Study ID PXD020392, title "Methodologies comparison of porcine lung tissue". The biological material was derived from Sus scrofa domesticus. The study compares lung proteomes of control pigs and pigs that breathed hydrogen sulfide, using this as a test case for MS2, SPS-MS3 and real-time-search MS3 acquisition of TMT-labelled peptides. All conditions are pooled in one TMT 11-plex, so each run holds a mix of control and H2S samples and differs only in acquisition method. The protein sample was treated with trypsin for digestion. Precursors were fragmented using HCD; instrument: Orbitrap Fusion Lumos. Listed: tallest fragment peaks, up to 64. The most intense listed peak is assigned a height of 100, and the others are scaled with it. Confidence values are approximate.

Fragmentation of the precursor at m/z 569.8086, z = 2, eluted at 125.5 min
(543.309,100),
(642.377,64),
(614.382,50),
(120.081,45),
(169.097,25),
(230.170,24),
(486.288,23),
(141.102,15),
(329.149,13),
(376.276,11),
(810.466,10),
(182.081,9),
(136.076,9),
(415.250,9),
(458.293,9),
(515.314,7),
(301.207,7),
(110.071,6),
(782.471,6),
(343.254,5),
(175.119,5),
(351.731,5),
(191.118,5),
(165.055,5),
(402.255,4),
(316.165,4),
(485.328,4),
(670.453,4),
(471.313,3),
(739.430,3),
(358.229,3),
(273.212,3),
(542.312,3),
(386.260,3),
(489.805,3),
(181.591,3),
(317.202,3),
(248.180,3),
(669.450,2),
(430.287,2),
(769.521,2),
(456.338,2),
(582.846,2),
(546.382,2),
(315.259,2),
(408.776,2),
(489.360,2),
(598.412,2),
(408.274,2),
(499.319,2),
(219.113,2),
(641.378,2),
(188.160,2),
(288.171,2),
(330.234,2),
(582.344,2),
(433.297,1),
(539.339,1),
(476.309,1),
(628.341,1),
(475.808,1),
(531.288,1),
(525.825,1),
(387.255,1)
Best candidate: (+229.16)-AGGAGVPAFY (prob. 0.99)
Formula: C51[13C]4H80N11[15N]O14 | Precursor mass error: +0.4 ppm | Bonds covered: 9 of 9 | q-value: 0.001 | Specificity: one end was not made by the enzyme | Stretches of unproven order: none
Fragment ions:
543.309 → b5
642.377 → b6
614.382 → a6
120.081 → F immonium
169.097 → internal PA
230.170 → whole tag
486.288 → b4
141.102 → internal PA-28
329.149 → y2
810.466 → b8
182.081 → y1
136.076 → Y immonium
415.250 → b3
458.293 → a4
515.314 → a5
301.207 → b1
782.471 → a8
191.118 → internal AF-28
316.165 → internal PAF
739.430 → b7
358.229 → b2
273.212 → a1
219.113 → internal AF
330.234 → a2
387.255 → a3